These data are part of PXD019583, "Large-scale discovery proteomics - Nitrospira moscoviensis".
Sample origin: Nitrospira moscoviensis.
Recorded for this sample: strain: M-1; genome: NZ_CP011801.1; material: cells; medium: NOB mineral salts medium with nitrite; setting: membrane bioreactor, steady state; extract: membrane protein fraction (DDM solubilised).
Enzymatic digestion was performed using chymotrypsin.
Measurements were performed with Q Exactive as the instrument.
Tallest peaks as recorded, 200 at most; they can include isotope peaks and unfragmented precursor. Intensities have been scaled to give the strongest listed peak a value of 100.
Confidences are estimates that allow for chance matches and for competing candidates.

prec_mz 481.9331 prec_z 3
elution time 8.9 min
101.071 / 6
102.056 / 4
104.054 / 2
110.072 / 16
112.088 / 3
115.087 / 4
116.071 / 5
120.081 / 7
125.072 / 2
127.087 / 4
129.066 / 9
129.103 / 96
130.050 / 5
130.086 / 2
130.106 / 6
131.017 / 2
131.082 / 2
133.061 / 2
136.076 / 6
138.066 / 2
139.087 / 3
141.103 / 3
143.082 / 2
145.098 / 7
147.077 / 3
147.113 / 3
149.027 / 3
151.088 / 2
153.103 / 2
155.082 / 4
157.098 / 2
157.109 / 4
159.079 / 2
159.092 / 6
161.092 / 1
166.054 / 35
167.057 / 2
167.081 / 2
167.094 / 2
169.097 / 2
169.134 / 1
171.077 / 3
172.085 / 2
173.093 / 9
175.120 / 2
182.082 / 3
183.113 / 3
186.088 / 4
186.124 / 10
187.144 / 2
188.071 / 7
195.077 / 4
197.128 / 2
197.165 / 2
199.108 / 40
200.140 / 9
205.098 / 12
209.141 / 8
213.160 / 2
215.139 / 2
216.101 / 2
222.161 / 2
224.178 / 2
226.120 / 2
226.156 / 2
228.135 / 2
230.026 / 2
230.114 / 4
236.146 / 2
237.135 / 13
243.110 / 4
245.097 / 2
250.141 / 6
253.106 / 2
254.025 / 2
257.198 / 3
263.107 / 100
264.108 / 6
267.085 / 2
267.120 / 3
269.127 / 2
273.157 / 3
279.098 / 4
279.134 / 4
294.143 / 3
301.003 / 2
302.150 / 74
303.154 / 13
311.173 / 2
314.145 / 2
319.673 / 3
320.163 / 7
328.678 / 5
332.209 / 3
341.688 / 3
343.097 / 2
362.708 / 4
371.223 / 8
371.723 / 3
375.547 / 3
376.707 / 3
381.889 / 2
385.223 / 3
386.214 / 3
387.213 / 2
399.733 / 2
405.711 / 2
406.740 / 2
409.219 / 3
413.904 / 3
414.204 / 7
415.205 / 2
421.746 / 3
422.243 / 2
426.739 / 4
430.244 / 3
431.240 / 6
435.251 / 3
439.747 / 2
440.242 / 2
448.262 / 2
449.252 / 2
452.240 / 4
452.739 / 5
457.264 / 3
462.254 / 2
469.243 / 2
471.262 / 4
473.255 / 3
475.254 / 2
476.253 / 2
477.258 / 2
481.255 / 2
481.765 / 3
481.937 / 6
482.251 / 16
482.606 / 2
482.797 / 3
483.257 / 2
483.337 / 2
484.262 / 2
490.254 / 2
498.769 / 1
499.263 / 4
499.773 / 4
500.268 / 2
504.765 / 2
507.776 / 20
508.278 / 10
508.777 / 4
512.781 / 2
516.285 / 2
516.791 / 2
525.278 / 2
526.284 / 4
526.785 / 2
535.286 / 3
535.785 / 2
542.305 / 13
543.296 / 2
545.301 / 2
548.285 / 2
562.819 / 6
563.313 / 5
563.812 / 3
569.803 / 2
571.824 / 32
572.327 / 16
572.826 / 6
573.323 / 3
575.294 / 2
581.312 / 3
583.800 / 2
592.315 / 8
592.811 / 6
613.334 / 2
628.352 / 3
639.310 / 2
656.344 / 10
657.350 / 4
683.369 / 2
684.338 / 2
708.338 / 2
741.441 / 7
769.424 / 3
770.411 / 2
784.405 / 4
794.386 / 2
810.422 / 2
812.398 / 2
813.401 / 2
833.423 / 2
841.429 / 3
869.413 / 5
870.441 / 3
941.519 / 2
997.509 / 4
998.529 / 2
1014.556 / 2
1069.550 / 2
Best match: RRGEVSGSGKKPW
Conf.: 90%
Close rivals: -
Modifications: none
Calculated monoisotopic mass: 1442.7742 Da
Error: +2.2 ppm
Intensity explained: 24%
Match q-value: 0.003
Source protein: Large ribosomal subunit protein uL4 (rplD, A0A0K2G9L7)
Protein positions: 53-65
Taxon: Nitrospira moscoviensis
Ions assigned: 205.098 y1; 302.150 y2; 430.244 y3; 157.109 b2^2; 250.141 b4^2; 1014.556 b10; 507.776 b10^2; 571.824 b11^2; 581.312 b5-17; 812.398 b8-17; 869.413 b9-17; 997.509 b10-17; 498.769 b10-18^2; 499.263 b10-17^2; 562.819 b11-18^2; 563.313 b11-17^2; 273.157 internal SGK; 102.056 immonium E; 112.088 immonium R-17; 159.092 immonium W; 303.154 y2 isotope; 508.278 b10^2 isotope; 508.777 b10^2 2nd isotope; 563.812 b11-17^2 isotope; 572.327 b11^2 isotope; 572.826 b11^2 2nd isotope; 573.323 b11^2 3rd isotope; 813.401 b8-17 isotope